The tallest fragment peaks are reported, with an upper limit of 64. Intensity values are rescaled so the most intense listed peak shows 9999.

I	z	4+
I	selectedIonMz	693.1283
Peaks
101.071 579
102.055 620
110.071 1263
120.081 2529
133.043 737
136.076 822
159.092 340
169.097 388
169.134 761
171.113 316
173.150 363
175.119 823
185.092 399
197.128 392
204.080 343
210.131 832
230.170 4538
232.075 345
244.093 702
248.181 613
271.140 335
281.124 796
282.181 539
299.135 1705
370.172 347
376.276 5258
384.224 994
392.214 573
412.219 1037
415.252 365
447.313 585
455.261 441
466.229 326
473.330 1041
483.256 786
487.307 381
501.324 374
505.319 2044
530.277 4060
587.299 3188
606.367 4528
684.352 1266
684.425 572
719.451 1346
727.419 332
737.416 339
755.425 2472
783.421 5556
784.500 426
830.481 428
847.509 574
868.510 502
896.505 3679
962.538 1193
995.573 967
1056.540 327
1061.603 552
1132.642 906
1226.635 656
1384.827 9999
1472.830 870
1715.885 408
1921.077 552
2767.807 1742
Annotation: 376.28 [y1], 505.32 [y2], 606.37 [y3], 719.45 [y4], 847.51 [y5], 962.54 [y6], 1061.60 [y7], 1132.64 [y8], 415.25 [b2], 530.28 [b3], 587.30 [b4], 684.35 [b5], 783.42 [b6], 896.51 [b7], 995.57 [b8], 1226.64 [b10], 487.31 [y2-H2O], 830.48 [y5-NH3], 755.43 [a6], 868.51 [a7], 169.10 [int(AP)], 169.13 [int(PV-CO)], 171.11 [int(AV)], 185.09 [int(PS)], 197.13 [int(PV)], 204.08 [int(C(+57.02)A-CO)], 232.08 [int(C(+57.02)A)], 244.09 [int(DQ)], 281.12 [int(PSN-H2O)], 299.14 [int(PSN)], 370.17 [int(APSN)], 412.22 [int(PSNI)], 483.26 [int(PSNIA)], 101.07 [imm. Q], 102.06 [imm. E], 133.04 [imm. C(cam)], 230.17 [tag ion]
Possible identities: {"(+229.16)-QGN(+0.98)GPVLVC(+57.02)APSNIAVDQLTEK(+229.16)": "98%"}
Formula: C114[13C]8H203N29[15N]2O39S; Monoisotopic mass: 2768.4784 Da; Mass error: +2.0 ppm; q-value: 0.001; Protein: Regulator of nonsense transcripts 1 (UPF1, Q92900); Taxon: Homo sapiens

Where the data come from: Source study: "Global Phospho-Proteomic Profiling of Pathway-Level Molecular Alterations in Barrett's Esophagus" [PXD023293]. The sample derives from Homo sapiens. Experimental condition: material: esophageal biopsy; multiplexed: Barrett's esophagus, paired adjacent normal and non-Barrett's control biopsies. Digestion was done with trypsin. Measurements were performed with Q Exactive HF-X as the instrument. The peak lists were processed by MaxQuant, which moves fragments of known charge to their 1+ m/z.